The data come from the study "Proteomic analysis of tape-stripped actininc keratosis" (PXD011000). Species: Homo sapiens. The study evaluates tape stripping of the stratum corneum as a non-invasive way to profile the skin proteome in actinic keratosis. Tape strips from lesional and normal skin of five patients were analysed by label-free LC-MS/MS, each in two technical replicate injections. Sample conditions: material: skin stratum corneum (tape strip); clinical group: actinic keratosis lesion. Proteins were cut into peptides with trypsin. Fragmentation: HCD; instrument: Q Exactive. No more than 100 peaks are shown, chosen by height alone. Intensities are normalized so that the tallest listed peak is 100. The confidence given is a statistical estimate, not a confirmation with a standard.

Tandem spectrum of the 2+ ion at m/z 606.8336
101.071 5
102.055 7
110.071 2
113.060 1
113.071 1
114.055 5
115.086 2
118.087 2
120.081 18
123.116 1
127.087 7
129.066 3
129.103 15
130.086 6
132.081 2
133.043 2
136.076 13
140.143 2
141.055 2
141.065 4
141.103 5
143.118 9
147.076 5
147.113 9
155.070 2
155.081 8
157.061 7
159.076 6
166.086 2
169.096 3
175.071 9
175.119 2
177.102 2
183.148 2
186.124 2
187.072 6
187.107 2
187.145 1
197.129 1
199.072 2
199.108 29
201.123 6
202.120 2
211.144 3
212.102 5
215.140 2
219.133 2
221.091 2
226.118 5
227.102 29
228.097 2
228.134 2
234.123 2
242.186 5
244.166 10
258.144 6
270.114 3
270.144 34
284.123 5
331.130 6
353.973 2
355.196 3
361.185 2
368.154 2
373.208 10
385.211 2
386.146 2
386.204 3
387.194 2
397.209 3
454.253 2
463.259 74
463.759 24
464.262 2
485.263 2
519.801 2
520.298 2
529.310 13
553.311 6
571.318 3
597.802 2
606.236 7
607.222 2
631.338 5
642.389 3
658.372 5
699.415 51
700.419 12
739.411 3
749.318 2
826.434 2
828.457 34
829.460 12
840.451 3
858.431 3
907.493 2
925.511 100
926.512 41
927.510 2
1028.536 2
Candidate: SSLPEGIRPGTV (99%)
Mods: none
Calculated mass: 1211.6510 Da
Mass error: +1.4 ppm
Backbone bonds with an ion: 9 of 11
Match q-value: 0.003
Protein: Galectin-7 (LGALS7, P47929)
Species: Homo sapiens
Residues whose order the peaks leave open: P9-G10
Fragment annotation: 118.09 is y1, 219.13 is y2, 373.21 is y4, 529.31 is y5, 642.39 is y6, 699.42 is y7, 828.46 is y8, 925.51 is y9, 463.26 is y9++, 519.80 is y10++, 175.07 is b2, 385.21 is b4, 840.45 is b8, 201.12 is y2-H2O, 258.14 is y3-H2O, 355.20 is y4-H2O, 907.49 is y9-H2O, 454.25 is y9-H2O++, 157.06 is b2-H2O, 270.14 is b3-H2O, 147.08 is a2, 127.09 is int. PG-CO, 141.07 is int. GT-H2O, 155.08 is int. PG, 159.08 is int. GT, 183.15 is int. LP-CO, 187.07 is int. EG, 199.11 is int. PE-CO, 211.14 is int. LP, 227.10 is int. PE, 284.12 is int. PEG, 397.21 is int. LPEG, 553.31 is int. PEGIR, 102.06 is imm E, 463.76 is y9++ isotope, 464.26 is y9++ 2nd isotope, 520.30 is y10++ isotope, 700.42 is y7 isotope, 829.46 is y8 isotope, 926.51 is y9 isotope, 927.51 is y9 2nd isotope